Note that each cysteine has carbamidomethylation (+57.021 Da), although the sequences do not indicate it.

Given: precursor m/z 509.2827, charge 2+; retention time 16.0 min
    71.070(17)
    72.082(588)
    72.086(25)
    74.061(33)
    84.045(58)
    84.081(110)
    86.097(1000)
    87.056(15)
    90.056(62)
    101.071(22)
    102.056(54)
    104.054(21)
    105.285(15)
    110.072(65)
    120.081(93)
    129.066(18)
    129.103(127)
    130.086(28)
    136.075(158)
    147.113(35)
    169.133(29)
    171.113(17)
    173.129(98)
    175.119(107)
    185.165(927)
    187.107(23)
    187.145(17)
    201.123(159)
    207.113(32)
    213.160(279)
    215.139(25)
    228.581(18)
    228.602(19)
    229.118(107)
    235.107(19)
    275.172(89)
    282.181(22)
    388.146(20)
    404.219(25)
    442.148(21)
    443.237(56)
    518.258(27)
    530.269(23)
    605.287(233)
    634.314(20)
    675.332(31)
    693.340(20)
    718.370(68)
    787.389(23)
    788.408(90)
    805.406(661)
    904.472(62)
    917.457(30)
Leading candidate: LVSISNEGAK
Reliability: 50%
Lower-ranked matches: LVSLSNEGAK - 50%
I/L variants: identical fragment masses.
Precursor neutral mass: 1016.551 Da
Ions assigned (first sequence):
    71.070(17) [none]
    72.082(588) [immonium V]
    72.086(25) [none]
    74.061(33) [none]
    84.045(58) [immonium E-18]
    84.081(110) [immonium K-17]
    86.097(1000) [immonium L/I]
    87.056(15) [immonium N]
    90.056(62) [none]
    101.071(22) [int GA-28]
    102.056(54) [immonium E]
    104.054(21) [none]
    105.285(15) [none]
    110.072(65) [none]
    120.081(93) [none]
    129.066(18) [int GA]
    129.103(127) [y1-18]
    130.086(28) [y1-17]
    136.075(158) [none]
    147.113(35) [y1]
    169.133(29) [none]
    171.113(17) [none]
    173.129(98) [none]
    175.119(107) [none]
    185.165(927) [a2]
    187.107(23) [int VS]
    187.145(17) [none]
    201.123(159) [y2-17]
    207.113(32) [none]
    213.160(279) [b2]
    215.139(25) [none]
    228.581(18) [none]
    228.602(19) [none]
    229.118(107) [none]
    235.107(19) [none]
    275.172(89) [y3]
    282.181(22) [b3-18]
    388.146(20) [int SNEG]
    404.219(25) [y4]
    442.148(21) [none]
    443.237(56) [none]
    518.258(27) [y5]
    530.269(23) [none]
    605.287(233) [y6]
    634.314(20) [none]
    675.332(31) [none]
    693.340(20) [none]
    718.370(68) [y7]
    787.389(23) [y8-18]
    788.408(90) [none]
    805.406(661) [y8]
    904.472(62) [y9]
    917.457(30) [none]

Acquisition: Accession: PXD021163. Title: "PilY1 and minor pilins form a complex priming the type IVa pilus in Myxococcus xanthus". Sample: Myxococcus xanthus DK 1622. Conditions of this sample: strain: DK1622 derivative. The enzyme used for digestion was trypsin. What were the spectra measured on? Q Exactive.